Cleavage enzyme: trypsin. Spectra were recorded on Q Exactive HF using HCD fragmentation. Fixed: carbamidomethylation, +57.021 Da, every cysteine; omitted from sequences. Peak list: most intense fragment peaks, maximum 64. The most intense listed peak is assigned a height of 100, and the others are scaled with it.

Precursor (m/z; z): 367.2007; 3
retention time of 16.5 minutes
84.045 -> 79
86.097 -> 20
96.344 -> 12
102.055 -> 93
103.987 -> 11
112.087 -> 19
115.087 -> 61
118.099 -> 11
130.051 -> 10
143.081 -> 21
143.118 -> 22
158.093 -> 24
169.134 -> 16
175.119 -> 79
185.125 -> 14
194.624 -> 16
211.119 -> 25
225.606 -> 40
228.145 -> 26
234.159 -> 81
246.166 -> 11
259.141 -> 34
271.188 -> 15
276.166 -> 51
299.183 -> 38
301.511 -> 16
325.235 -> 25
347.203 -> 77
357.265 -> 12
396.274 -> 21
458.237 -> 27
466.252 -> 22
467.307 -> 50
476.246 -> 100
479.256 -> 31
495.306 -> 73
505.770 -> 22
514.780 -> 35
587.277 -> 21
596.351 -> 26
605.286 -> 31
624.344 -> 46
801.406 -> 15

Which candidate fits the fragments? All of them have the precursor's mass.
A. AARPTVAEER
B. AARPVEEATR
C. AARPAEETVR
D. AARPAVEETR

Answer: B

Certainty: near certain
Assigned peaks: y4 476.246 | immonium E 102.055 | immonium E-18 84.045 | y1 175.119 | y3 347.203 | b5 495.306 | a2 115.087 | y2 276.166 | a5 467.307 | b6 624.344 | b3 299.183 | y9^2 514.780 | y2-17 259.141 | y5 605.286 | y8^2 479.256 | y4-18 458.237 | a6 596.351 | int(AR) 228.145 | y1-17 158.093 | y9-18^2 505.770 | y5-18 587.277 | b2 143.081 | immonium R-17 112.087 | y7 801.406 | a3 271.188